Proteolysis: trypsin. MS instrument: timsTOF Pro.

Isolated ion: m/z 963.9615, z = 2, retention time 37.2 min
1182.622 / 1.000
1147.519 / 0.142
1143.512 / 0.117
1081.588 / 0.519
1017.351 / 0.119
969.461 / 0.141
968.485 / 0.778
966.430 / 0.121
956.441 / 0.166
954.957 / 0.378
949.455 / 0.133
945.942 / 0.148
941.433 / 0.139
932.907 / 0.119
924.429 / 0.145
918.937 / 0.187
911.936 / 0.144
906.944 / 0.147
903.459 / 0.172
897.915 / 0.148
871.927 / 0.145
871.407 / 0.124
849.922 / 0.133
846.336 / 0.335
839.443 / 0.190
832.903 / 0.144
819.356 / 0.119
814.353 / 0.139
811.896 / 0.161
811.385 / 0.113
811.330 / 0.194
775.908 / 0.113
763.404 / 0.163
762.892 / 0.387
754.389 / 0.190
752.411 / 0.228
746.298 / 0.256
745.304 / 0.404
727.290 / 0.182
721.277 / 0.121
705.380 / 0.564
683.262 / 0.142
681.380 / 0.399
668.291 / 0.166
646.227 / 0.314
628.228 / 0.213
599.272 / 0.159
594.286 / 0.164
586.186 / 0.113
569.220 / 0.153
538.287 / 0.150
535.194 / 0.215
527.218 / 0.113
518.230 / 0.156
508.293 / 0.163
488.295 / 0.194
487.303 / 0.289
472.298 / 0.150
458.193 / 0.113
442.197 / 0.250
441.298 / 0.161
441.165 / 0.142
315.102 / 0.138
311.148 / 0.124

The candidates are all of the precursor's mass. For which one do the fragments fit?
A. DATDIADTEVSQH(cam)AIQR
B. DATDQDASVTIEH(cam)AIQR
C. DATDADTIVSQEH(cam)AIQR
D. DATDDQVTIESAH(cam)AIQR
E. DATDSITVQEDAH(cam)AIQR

Option: D; peptide: DATDDQVTIESAH(cam)AIQR.

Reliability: 90%
Peak annotations: 487.30 = y4, 628.23 = b6-H2O, 646.23 = b6, 681.38 = y5, 705.38 = y12^2, 727.29 = b7-H2O, 745.30 = b7, 752.41 = y6, 754.39 = y13-NH3^2, 762.89 = y13^2, 811.39 = y14-H2O^2, 811.90 = y14-NH3^2, 839.44 = y7, 846.34 = b8, 941.43 = b9-H2O, 954.96 = precursor-H2O^2, 968.49 = y8, 1081.59 = y9, 1182.62 = y10